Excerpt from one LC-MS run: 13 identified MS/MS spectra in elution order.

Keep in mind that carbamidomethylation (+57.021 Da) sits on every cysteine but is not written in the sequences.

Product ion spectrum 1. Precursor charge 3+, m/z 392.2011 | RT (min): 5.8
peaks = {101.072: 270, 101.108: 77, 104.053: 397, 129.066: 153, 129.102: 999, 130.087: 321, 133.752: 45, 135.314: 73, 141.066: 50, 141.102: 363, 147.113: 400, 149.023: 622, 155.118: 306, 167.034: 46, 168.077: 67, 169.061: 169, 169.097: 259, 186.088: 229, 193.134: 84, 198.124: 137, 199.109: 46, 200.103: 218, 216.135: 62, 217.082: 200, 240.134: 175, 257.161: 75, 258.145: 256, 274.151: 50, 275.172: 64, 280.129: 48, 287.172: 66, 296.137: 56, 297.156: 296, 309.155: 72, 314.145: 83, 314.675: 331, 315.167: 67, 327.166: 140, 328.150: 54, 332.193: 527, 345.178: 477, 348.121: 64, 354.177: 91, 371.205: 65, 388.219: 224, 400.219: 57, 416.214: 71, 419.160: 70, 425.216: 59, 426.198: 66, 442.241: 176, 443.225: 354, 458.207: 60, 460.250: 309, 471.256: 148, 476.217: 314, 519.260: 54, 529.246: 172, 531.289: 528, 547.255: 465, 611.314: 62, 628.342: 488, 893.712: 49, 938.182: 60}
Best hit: KSEMAPAQGQK, secure
Backbone bonds with an ion: 9 of 10
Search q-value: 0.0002
Stretches of unproven order: K1-S2
Assigned peaks: {"y1-18": 129.102, "y5": 531.289, "y3": 332.193, "y6": 628.342, "b3": 345.178, "b5": 547.255, "y1": 147.113, "M immonium": 104.053, "internal-AP-28": 141.102, "y4-17": 443.225, "y6(2+)": 314.675, "y1-17": 130.087, "b4": 476.217, "y4": 460.250, "internal-PAQ": 297.156, "Q immonium": 101.072, "internal-AP": 169.097, "y2-17": 258.145, "internal-QG": 186.088, "internal-AQ": 200.103, "internal-SE": 217.082, "y4-18": 442.241, "internal-APA": 240.134, "b5-18": 529.246, "b3-18": 327.166, "b2-18": 198.124, "internal-PAQG": 354.177, "b6-17(2+)": 314.145, "a1": 101.108, "y2-18": 257.161, "internal-SEMA": 419.160, "y3-17": 315.167, "y2": 275.172, "internal-SEM": 348.121, "y6-17": 611.314, "b2": 216.135, "b4-18": 458.207, "b3-17": 328.150, "a5": 519.260, "b2-17": 199.109}

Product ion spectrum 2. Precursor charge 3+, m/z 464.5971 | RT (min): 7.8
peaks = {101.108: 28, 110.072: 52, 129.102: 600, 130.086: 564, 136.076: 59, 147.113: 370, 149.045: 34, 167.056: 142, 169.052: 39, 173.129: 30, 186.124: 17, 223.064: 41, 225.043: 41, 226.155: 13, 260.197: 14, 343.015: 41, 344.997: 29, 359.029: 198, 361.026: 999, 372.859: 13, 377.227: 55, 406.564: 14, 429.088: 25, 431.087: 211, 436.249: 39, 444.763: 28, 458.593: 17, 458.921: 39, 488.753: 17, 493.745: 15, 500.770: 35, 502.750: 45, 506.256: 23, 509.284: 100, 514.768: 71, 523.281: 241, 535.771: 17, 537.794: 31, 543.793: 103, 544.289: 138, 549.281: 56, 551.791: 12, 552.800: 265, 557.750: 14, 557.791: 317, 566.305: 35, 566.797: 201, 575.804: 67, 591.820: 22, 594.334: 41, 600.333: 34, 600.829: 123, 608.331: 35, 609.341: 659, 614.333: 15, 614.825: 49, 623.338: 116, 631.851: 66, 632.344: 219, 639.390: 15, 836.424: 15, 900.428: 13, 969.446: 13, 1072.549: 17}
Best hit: KPRSQRYESLK, secure
Backbone bonds with an ion: 6 of 10
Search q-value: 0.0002
Stretches of unproven order: R3-R6, Y7-E8
Assigned peaks: {"y1-18": 129.102, "y1-17": 130.086, "y1": 147.113, "b9-18(2+)": 557.791, "b8(2+)": 523.281, "y10(2+)": 632.344, "b9(2+)": 566.797, "b10(2+)": 623.338, "b8-17(2+)": 514.768, "Y immonium": 136.076, "b6(2+)": 377.227, "b10-17(2+)": 614.825, "parent-17(3+)": 458.921, "a1": 101.108, "parent-18(3+)": 458.593, "b10-18(2+)": 614.333, "y2": 260.197, "b2": 226.155}

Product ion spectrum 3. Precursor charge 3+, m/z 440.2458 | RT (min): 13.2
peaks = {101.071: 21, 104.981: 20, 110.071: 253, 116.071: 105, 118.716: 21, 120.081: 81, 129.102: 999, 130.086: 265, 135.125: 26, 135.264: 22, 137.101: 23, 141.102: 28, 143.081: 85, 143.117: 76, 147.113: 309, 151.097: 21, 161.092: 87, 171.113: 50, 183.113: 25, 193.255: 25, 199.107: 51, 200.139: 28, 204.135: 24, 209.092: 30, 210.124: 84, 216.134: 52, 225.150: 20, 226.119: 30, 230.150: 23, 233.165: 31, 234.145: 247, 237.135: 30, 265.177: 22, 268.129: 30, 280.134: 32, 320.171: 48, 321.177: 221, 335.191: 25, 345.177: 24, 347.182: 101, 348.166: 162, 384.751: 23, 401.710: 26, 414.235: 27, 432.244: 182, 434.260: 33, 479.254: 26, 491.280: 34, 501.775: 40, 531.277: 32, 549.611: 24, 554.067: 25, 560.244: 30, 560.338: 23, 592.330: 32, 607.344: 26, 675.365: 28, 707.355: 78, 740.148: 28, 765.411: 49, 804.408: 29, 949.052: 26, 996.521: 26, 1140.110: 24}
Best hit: STKVDLDKPTSK, secure
Backbone bonds with an ion: 8 of 11
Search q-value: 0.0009
Stretches of unproven order: S1-K3, V4-D5
Assigned peaks: {"y1-18": 129.102, "y1": 147.113, "y1-17": 130.086, "y2": 234.145, "y4": 432.244, "a2": 161.092, "y2-18": 216.134, "y9(2+)": 501.775, "b5": 531.277, "y6": 675.365, "y4-18": 414.235, "y11-18(2+)": 607.344, "y3": 335.191, "y5": 560.338}

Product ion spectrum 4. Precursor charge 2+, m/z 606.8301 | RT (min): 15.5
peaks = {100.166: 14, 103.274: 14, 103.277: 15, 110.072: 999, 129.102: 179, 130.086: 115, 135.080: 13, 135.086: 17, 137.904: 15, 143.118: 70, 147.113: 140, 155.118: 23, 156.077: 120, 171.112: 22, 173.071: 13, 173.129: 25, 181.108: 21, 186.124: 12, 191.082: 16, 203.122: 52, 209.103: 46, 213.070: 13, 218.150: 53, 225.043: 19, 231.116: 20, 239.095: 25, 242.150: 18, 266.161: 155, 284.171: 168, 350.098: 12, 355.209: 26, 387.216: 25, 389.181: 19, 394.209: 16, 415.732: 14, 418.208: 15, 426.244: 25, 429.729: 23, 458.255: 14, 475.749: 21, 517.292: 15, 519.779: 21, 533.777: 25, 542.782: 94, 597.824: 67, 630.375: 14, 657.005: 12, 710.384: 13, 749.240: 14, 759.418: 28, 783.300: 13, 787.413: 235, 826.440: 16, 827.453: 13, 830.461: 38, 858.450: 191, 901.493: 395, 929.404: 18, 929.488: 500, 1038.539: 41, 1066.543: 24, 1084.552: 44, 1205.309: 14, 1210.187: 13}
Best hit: VMRSALEAAHK, secure
Backbone bonds with an ion: 6 of 10
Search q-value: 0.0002
Stretches of unproven order: V1-M2, S4-E7
Assigned peaks: {"H immonium": 110.072, "b9": 929.488, "a9": 901.493, "b7": 787.413, "b8": 858.450, "y1-18": 129.102, "y2": 284.171, "y2-18": 266.161, "y1": 147.113, "y1-17": 130.086, "parent-18(2+)": 597.824, "a2": 203.122, "internal-AH": 209.103, "a8": 830.461, "a7": 759.418, "y3": 355.209, "b10(2+)": 533.777, "y4": 426.244, "b3": 387.216, "b10": 1066.543, "b8(2+)": 429.729, "internal-AH-28": 181.108, "b2": 231.116, "y8": 826.440, "b7(2+)": 394.209}

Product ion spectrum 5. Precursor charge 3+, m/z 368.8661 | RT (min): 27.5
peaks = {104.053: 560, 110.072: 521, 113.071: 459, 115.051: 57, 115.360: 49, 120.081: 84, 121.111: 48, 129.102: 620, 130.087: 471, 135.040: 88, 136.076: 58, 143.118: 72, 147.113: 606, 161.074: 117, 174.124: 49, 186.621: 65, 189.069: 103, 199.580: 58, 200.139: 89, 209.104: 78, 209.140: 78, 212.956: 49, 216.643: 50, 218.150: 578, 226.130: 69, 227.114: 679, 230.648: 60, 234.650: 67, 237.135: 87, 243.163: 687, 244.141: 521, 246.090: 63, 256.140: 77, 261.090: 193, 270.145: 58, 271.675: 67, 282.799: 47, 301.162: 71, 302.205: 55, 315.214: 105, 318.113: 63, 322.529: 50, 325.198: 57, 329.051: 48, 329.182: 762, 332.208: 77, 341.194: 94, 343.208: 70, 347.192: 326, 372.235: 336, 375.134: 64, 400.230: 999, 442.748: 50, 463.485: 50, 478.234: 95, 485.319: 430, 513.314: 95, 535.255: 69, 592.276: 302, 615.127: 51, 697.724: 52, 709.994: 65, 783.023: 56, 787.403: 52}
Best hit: SRVGLGGMEAK, secure
Backbone bonds with an ion: 9 of 10
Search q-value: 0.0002
Stretches of unproven order: S1-R2
Assigned peaks: {"b4": 400.230, "y3-18": 329.182, "b2-17": 227.114, "y1-18": 129.102, "y1": 147.113, "y2": 218.150, "M immonium": 104.053, "b2": 244.141, "y1-17": 130.087, "a5": 485.319, "a4": 372.235, "y3": 347.192, "y6": 592.276, "internal-ME": 261.090, "internal-GM-28": 161.074, "a3": 315.214, "internal-GM": 189.069, "b5": 513.314, "y4": 478.234, "y2-18": 200.139, "b3": 343.208, "y5": 535.255, "b2-18": 226.130, "internal-GGME": 375.134, "internal-GME": 318.113, "internal-GGM": 246.090, "b3-18": 325.198, "internal-GG": 115.051}

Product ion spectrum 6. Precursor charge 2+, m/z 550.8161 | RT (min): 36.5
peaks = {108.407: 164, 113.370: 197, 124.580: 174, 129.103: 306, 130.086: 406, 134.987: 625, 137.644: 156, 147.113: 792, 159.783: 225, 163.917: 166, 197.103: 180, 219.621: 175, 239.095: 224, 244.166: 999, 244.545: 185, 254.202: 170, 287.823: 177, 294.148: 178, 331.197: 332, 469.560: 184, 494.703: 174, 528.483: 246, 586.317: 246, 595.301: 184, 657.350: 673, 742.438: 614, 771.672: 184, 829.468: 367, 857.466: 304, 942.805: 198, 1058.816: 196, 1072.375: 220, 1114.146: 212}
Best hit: GRMLQAISPK, secure
Backbone bonds with an ion: 5 of 9
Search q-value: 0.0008
Stretches of unproven order: G1-Q5
Assigned peaks: {"y2": 244.166, "y1": 147.113, "b6": 657.350, "y1-17": 130.086, "a8": 829.468, "y3": 331.197, "y1-18": 129.103, "b8": 857.466, "b5": 586.317, "b2-17": 197.103}

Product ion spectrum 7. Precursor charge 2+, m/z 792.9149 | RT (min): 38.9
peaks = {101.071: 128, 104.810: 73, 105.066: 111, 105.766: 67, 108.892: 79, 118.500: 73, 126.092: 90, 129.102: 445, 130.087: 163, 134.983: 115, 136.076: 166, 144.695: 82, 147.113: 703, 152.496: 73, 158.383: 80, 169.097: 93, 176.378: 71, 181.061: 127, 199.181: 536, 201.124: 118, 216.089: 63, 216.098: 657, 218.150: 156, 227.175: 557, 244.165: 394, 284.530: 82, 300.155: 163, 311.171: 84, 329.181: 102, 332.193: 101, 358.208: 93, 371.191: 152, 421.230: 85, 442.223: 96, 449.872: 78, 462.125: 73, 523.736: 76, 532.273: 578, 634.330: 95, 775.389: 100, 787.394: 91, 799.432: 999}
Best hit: ILSQSQEPAVSSNPK, probable
Backbone bonds with an ion: 6 of 14
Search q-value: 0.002
Stretches of unproven order: S3-E7, P8-V10
Assigned peaks: {"y8": 799.432, "y1": 147.113, "internal-SQ": 216.098, "y5": 532.273, "b2": 227.175, "a2": 199.181, "y1-18": 129.102, "y2": 244.165, "y1-17": 130.087, "Q immonium": 101.071, "internal-LS": 201.124, "internal-LSQ": 329.181, "y3": 358.208, "internal-PA": 169.097, "internal-LSQ-18": 311.171}

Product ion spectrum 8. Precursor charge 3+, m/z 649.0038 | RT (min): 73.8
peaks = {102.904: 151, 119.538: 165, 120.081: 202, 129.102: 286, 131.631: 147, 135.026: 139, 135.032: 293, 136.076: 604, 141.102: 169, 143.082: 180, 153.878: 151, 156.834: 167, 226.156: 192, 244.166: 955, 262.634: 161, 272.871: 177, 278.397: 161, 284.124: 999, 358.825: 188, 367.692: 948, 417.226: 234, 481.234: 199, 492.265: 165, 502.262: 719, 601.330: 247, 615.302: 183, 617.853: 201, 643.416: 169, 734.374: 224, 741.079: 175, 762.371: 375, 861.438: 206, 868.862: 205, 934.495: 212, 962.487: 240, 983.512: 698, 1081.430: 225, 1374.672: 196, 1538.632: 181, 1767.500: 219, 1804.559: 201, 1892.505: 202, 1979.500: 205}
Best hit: LGCRQFVTPADVVSGNPK, probable
Backbone bonds with an ion: 7 of 17
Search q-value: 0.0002
Stretches of unproven order: L1-Q5, P9-V12, S14-N16, P17-K18
Assigned peaks: {"internal-PAD": 284.124, "y2": 244.166, "y5": 502.262, "y10": 983.512, "b6": 762.371, "y1-18": 129.102, "y6": 601.330, "b8": 962.487, "a6": 734.374, "a8": 934.495, "b7": 861.438, "F immonium": 120.081, "y2-18": 226.156, "b5": 615.302, "y10(2+)": 492.265}

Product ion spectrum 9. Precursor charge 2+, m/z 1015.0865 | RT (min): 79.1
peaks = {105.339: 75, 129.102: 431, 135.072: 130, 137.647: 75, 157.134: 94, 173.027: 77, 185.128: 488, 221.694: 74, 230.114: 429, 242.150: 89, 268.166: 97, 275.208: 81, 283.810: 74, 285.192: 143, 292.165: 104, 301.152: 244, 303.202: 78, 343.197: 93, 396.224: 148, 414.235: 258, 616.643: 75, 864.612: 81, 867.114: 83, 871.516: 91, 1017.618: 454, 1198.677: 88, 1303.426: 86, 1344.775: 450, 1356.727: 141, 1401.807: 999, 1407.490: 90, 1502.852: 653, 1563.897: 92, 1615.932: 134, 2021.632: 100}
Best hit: LATQLTGPVMPIRNVYKK, probable
Backbone bonds with an ion: 7 of 17
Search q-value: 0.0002
Stretches of unproven order: L1-A2, T3-Q4, P8-M10, P11-Y16
Assigned peaks: {"y12": 1401.807, "y13": 1502.852, "b2": 185.128, "y8": 1017.618, "y11": 1344.775, "y1-18": 129.102, "internal-TQ": 230.114, "b4": 414.235, "internal-ATQ": 301.152, "b4-18": 396.224, "y14": 1615.932, "internal-YK": 292.165, "b3-18": 268.166, "a2": 157.134, "internal-TQL": 343.197, "internal-QL": 242.150, "y2": 275.208}

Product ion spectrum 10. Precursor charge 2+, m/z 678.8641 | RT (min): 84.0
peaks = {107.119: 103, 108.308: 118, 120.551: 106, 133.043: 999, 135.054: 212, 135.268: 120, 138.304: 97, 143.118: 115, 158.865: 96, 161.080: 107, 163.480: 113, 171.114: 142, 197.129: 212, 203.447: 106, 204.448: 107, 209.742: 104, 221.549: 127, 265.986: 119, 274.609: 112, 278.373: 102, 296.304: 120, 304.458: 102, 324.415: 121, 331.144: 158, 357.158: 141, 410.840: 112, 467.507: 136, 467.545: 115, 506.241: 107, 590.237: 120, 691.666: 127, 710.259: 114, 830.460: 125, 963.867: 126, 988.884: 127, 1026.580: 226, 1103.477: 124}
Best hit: VACPVIEVINDK, probable
Backbone bonds with an ion: 3 of 11
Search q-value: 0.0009
Stretches of unproven order: V1-A2, P4-V5, I6-K12
Assigned peaks: {"C(cam) immonium": 133.043, "y9": 1026.580, "b3": 331.144, "b2": 171.114, "y7": 830.460, "a2": 143.118}

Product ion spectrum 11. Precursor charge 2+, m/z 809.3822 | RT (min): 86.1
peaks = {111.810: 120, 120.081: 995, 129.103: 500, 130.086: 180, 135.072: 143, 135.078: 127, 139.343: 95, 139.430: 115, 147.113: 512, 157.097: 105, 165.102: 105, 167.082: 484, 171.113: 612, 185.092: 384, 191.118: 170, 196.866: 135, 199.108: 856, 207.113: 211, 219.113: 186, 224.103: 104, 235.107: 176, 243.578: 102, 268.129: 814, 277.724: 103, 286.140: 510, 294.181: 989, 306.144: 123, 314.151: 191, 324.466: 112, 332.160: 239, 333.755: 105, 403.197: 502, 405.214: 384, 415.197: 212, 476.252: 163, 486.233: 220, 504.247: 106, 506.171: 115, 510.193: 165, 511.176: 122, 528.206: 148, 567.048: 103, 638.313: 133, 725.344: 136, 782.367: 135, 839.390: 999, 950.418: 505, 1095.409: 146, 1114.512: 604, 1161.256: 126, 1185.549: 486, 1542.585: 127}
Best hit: TPSFAFQGGSNTEFK, secure
Backbone bonds with an ion: 10 of 14
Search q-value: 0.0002
Stretches of unproven order: T1-P2, F6-Q7, N11-E13
Assigned peaks: {"y8": 839.390, "F immonium": 120.081, "y2": 294.181, "b2": 199.108, "b3-18": 268.129, "a2": 171.113, "y10": 1114.512, "y1": 147.113, "b3": 286.140, "y9-17": 950.418, "internal-PSFA": 403.197, "y1-18": 129.103, "y11": 1185.549, "internal-PS-18": 167.082, "internal-PS": 185.092, "y3-18": 405.214, "internal-PSF": 332.160, "b5-18": 486.233, "b4-18": 415.197, "internal-SF-28": 207.113, "internal-PSF-18": 314.151, "internal-FA": 219.113, "y1-17": 130.086, "internal-SF": 235.107, "internal-FA-28": 191.118, "a5": 476.252, "y6": 725.344, "y7": 782.367, "y5": 638.313, "internal-SFA": 306.144, "b5": 504.247, "internal-PS-28": 157.097}

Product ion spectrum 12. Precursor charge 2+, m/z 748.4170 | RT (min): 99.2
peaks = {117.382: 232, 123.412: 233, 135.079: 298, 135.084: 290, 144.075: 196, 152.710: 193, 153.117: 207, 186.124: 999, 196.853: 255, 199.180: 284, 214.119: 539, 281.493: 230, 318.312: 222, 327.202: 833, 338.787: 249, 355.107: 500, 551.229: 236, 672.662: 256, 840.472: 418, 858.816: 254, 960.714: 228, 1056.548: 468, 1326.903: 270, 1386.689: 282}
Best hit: NVLITDFFGSVRK, probable
Backbone bonds with an ion: 4 of 12
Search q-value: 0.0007
Stretches of unproven order: N1-V2, T5-D6, F7-K13
Assigned peaks: {"a2": 186.124, "b3": 327.202, "b2": 214.119, "y9": 1056.548, "y7": 840.472}

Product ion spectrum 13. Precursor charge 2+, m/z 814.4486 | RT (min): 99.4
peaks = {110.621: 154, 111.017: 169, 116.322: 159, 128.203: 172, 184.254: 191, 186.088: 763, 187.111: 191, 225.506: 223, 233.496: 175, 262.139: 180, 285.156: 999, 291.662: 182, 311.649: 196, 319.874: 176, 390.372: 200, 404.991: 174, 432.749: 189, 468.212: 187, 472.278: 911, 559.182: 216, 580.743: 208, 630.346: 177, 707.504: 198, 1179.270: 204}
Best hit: NAVLSTILSQEPLDK, probable
Backbone bonds with an ion: 4 of 14
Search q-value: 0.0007
Stretches of unproven order: N1-A2, L4-E11, P12-L13, D14-K15
Assigned peaks: {"b3": 285.156, "y4": 472.278, "b2": 186.088, "y2": 262.139}

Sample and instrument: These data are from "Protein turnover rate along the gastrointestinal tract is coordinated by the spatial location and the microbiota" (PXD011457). This one is from Mus musculus. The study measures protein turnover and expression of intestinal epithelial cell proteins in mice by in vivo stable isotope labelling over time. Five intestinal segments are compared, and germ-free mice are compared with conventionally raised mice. Experimental condition: fraction: SAX fraction pH 11. The proteins underwent trypsin digestion. The data were collected using HCD fragmentation.